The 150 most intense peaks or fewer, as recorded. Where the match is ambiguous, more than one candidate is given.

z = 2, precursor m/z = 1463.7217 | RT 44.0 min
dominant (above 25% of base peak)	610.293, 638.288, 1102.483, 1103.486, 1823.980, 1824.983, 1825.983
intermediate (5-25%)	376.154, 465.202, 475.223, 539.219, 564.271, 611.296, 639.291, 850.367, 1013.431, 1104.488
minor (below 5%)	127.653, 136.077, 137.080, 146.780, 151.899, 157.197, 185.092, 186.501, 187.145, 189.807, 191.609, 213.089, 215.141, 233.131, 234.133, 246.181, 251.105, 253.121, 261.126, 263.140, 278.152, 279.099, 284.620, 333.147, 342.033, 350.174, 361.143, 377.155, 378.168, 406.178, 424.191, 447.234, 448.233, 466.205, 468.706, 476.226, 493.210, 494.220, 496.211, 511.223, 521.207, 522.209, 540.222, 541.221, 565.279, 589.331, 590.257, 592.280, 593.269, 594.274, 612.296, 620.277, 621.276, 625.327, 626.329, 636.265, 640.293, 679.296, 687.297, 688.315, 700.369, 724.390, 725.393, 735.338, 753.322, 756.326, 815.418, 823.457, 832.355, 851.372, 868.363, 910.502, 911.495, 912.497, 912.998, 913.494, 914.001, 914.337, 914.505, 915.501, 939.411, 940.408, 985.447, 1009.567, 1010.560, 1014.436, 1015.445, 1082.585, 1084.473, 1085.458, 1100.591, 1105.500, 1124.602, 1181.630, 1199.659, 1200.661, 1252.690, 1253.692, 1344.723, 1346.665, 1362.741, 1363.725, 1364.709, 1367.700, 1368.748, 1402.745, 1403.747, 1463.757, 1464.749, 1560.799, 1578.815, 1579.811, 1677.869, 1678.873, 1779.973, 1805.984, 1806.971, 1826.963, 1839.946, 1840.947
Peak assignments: 246.181 y2 | 625.327 y5 | 724.390 y6 | 823.457 y7 | 910.502 y8 | 1009.567 y9 | 1124.602 y10 | 1252.690 y11 | 1367.700 y12 | 1823.980 y16 | 912.497 y16++ | 1805.984 y16-H2O | 1085.458 b10-H2O | 350.174 internal VYS | 136.077 imm. Y | 137.080 imm. Y M+1 | 725.393 y6 M+1 | 912.998 y16++ M+1 | 913.494 y16++ M+2 | 914.001 y16++ M+3 | 1253.692 y11 M+1 | 1824.983 y16 M+1 | 1825.983 y16 M+2
First choice: GEEEEANTSRTLLEDKDVSVVYSEVK (60%) / something else (40%)

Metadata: The biological material was derived from Homo sapiens. Fragmented using HCD.